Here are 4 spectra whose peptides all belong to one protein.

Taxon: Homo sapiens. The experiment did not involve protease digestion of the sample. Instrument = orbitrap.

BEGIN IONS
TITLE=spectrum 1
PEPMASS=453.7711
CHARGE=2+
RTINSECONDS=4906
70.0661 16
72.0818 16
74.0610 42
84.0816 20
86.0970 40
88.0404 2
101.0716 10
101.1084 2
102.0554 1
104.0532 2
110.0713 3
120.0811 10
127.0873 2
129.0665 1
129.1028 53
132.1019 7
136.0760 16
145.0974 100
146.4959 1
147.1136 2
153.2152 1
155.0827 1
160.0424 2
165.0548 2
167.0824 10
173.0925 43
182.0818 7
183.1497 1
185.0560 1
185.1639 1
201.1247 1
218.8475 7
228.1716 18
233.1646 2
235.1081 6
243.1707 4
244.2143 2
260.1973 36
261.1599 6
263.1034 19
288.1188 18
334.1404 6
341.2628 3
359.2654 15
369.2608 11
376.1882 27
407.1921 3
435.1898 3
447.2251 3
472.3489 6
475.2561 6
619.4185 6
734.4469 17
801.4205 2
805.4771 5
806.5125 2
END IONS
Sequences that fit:
1) TADFIVKI: 0.99
Identified fragments:
V immonium 72.0818
a1+ 74.0610
K-NH3 immonium 84.0816
L/I immonium 86.0970
D immonium 88.0404
K immonium 101.1084
F immonium 120.0811
y1+ 132.1019
a2+ 145.0974
b2-H2O+ 155.0827
b2+ 173.0925
VK internal 228.1716
FI-CO internal 233.1646
DF-CO internal 235.1081
y2-NH3+ 243.1707
y2+ 260.1973
FI internal 261.1599
DF internal 263.1034
b3+ 288.1188
ADF internal 334.1404
y3+ 359.2654
DFI internal 376.1882
a4+ 407.1921
b4+ 435.1898
ADFI internal 447.2251
y4+ 472.3489
DFIV internal 475.2561
y5+ 619.4185
y6+ 734.4469
y7+ 805.4771

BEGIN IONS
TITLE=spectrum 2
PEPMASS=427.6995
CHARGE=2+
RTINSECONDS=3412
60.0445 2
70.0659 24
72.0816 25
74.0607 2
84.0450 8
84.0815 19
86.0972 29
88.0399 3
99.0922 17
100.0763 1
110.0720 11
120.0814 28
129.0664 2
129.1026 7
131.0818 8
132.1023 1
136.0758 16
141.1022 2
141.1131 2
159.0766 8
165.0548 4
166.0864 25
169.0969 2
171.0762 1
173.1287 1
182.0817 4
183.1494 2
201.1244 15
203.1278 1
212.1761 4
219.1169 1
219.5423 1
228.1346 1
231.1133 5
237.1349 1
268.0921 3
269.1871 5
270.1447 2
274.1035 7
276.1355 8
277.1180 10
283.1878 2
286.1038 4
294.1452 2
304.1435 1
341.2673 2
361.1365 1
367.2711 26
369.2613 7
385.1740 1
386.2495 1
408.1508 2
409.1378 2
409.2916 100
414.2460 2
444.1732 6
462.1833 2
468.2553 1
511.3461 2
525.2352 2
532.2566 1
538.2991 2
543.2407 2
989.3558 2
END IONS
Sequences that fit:
1) SADSTVQF: 0.99
Identified fragments:
a1+ 60.0445
V immonium 72.0816
T immonium 74.0607
Q-NH3 immonium 84.0450
D immonium 88.0399
F immonium 120.0814
a2+ 131.0818
b2+ 159.0766
y1+ 166.0864
b3+ 274.1035
y2-H2O+ 276.1355
y2-NH3+ 277.1180
y2+ 294.1452
b4+ 361.1365
b5-H2O+ 444.1732
b5+ 462.1833
b6-H2O+ 543.2407

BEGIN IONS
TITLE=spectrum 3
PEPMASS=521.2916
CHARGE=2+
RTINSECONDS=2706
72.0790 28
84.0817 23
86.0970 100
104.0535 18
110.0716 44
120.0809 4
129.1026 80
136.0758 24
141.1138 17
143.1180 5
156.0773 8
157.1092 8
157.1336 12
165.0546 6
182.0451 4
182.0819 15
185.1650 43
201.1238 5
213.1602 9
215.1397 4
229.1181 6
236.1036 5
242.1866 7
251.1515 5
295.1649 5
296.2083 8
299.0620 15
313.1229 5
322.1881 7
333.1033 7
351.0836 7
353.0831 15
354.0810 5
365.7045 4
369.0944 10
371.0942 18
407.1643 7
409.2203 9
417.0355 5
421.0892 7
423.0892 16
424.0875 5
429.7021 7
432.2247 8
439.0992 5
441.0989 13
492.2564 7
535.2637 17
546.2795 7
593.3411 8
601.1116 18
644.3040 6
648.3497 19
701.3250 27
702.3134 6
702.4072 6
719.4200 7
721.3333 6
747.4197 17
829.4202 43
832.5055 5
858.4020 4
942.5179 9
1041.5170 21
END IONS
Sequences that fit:
1) VLKGPDHLY: 0.99
Identified fragments:
V immonium 72.0790
K-NH3 immonium 84.0817
L/I immonium 86.0970
H immonium 110.0716
Y immonium 136.0758
y1+ 182.0819
a2+ 185.1650
b2+ 213.1602
LK internal 242.1866
HL internal 251.1515
y2+ 295.1649
y3+ 432.2247
y5+ 644.3040
y6+ 701.3250
a7+ 719.4200
b7+ 747.4197
y7+ 829.4202
Further peaks fit a co-eluting peptide: AIHSLAHMY (2+), giving y2+ 313.1229, b3+ 322.1881, b4+ 409.2203, b6+ 593.3411, y6+ 721.3333

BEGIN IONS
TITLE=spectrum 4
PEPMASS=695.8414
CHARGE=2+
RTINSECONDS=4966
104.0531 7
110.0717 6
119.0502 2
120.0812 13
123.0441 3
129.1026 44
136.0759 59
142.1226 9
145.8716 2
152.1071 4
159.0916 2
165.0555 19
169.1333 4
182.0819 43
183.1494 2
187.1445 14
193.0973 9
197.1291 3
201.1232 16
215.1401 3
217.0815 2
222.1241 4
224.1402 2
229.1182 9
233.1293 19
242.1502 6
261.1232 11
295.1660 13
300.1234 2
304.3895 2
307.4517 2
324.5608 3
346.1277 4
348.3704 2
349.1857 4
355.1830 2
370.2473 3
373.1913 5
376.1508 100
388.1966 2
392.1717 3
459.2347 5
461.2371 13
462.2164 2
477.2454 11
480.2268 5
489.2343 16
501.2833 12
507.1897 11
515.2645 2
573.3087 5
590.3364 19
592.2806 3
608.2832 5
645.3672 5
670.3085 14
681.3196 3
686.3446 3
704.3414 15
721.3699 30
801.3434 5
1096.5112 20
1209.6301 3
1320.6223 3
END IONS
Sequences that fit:
1) GYKQIMPYDLY: 0.99
Identified fragments:
M immonium 104.0531
Y immonium 136.0759
y1+ 182.0819
a2+ 193.0973
y2+ 295.1660
b3+ 349.1857
KQI internal 370.2473
QIM internal 373.1913
PYD internal 376.1508
b4-H2O+ 459.2347
b4+ 477.2454
PYDL internal 489.2343
KQIM internal 501.2833
MPYD internal 507.1897
b5-NH3+ 573.3087
b5+ 590.3364
y5+ 670.3085
b6-NH3+ 704.3414
b6+ 721.3699
y6+ 801.3434
b9+ 1096.5112

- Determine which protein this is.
  ADAMTS-like protein 1 (ADAMTSL1, Q8N6G6).